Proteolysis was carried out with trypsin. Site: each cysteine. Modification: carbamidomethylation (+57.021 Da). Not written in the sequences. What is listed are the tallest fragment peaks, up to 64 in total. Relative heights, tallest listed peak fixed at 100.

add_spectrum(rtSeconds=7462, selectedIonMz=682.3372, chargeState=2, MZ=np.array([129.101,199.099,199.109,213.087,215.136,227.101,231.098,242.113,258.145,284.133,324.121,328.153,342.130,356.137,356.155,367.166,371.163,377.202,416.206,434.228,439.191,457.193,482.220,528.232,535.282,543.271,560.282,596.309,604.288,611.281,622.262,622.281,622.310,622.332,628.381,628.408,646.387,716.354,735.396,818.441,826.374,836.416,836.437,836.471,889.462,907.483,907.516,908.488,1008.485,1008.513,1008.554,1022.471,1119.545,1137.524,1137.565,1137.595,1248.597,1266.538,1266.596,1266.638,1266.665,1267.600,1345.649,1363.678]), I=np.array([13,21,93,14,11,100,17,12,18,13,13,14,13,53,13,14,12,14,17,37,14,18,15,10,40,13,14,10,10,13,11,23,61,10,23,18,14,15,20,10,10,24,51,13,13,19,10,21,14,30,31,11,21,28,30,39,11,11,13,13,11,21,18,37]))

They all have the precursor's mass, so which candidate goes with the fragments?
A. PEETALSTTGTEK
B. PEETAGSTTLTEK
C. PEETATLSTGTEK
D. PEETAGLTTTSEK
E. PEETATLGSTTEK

C

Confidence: confident, 99%
Fragment matches: 377.202 -> y3; 434.228 -> y4; 535.282 -> y5; 622.310 -> y6; 735.396 -> y7; 836.437 -> y8; 907.483 -> y9; 1008.513 -> y10; 1137.565 -> y11; 1266.596 -> y12; 227.101 -> b2; 356.137 -> b3; 457.193 -> b4; 528.232 -> b5; 129.101 -> y1-H2O; 258.145 -> y2-H2O; 416.206 -> y4-H2O; 604.288 -> y6-H2O; 818.441 -> y8-H2O; 889.462 -> y9-H2O; 1119.545 -> y11-H2O; 560.282 -> y11-H2O²⁺; 1248.597 -> y12-H2O; 439.191 -> b4-H2O; 611.281 -> b6-H2O; 199.109 -> a2; 328.153 -> a3; 1363.678 -> precursor; 213.087 -> internal-ET-H2O; 215.136 -> internal-TL; 231.098 -> internal-ET; 908.488 -> y9 13C